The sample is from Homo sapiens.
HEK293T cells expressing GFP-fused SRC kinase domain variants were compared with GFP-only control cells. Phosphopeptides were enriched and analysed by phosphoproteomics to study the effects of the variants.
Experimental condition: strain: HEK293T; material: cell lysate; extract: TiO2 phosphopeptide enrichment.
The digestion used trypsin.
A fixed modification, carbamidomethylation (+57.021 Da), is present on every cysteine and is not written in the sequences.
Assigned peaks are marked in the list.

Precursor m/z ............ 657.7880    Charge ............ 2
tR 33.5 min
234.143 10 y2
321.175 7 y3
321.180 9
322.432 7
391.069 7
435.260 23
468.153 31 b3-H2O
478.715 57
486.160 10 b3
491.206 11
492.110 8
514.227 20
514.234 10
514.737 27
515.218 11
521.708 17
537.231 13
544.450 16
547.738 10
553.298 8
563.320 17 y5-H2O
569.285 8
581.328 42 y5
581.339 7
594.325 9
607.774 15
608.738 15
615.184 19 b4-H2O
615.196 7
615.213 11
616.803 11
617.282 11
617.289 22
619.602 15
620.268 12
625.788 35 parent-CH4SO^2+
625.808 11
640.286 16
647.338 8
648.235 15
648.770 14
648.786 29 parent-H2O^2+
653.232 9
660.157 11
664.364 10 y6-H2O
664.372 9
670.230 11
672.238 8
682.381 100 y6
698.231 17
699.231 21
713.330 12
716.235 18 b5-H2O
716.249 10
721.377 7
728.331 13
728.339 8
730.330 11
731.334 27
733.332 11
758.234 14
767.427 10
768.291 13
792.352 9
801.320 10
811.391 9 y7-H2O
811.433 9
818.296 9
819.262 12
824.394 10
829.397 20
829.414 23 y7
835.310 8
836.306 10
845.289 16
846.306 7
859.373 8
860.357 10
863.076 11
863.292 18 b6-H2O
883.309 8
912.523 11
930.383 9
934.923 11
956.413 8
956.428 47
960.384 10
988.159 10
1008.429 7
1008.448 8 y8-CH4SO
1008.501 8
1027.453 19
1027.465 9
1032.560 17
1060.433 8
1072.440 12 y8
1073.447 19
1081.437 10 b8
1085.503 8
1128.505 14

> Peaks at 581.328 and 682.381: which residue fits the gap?
A residue mass of 101.048, that of threonine (T), matches the observed gap of 101.053.

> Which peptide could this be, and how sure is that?
EIY(ph)M(ox)TFLSSK, 0.99

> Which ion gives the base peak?
The peak at m/z 682.381 is the ion y6, which here means the last 6 residues (TFLSSK), charge 1+.

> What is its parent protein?
Regulator of G-protein signaling 10 (RGS10, O43665), residues 92 to 101.